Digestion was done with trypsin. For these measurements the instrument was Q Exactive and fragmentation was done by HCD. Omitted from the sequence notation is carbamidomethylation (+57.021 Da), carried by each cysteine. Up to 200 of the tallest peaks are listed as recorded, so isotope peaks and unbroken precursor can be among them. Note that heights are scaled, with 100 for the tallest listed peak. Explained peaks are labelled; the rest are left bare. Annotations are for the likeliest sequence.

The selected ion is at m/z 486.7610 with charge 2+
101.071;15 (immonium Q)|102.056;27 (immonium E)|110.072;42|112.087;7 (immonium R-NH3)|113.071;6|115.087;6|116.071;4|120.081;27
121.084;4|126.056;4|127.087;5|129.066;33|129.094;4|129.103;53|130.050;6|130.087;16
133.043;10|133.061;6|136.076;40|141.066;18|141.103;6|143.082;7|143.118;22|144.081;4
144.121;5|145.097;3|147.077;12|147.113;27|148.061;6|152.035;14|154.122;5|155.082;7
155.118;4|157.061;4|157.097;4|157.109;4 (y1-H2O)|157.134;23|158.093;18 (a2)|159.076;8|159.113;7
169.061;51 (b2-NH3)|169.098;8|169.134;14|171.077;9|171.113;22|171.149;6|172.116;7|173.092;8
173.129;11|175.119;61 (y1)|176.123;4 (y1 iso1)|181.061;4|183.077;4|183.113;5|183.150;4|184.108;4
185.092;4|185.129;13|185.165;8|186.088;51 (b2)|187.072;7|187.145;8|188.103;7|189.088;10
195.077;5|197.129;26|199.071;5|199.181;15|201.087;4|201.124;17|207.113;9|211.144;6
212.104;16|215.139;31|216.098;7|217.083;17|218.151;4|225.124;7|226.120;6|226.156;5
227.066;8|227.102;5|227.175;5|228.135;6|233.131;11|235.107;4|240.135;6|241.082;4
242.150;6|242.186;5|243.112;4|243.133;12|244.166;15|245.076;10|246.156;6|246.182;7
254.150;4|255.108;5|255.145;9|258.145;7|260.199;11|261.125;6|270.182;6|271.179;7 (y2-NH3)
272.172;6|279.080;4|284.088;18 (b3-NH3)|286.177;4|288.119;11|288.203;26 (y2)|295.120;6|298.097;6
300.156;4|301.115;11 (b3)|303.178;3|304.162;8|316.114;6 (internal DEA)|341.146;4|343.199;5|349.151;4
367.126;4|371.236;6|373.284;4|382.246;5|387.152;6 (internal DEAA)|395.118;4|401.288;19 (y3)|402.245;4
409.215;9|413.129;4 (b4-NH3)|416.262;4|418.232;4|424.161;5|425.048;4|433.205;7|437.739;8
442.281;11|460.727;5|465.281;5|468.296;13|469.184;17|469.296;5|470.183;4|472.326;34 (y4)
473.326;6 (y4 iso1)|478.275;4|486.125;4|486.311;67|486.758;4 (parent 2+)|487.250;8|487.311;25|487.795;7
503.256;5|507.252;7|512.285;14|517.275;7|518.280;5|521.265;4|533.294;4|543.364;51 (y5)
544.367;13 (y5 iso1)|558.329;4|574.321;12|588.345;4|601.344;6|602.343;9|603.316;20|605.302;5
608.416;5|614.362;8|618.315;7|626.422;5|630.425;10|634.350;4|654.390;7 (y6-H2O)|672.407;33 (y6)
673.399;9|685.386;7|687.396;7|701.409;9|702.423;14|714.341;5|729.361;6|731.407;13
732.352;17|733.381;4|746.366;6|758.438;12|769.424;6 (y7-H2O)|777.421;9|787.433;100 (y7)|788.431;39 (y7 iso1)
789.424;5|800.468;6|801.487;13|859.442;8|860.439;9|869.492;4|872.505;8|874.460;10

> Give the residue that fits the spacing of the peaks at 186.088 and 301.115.
Difference 115.027, in line with aspartate (D) (residue mass 115.027).

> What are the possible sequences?
GQDEAAILR
How sure: almost certain
Not ruled out: none in contention

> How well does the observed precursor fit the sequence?
Calculated m/z 486.7591 implies an error of +3.9 ppm.

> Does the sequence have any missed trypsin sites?
None.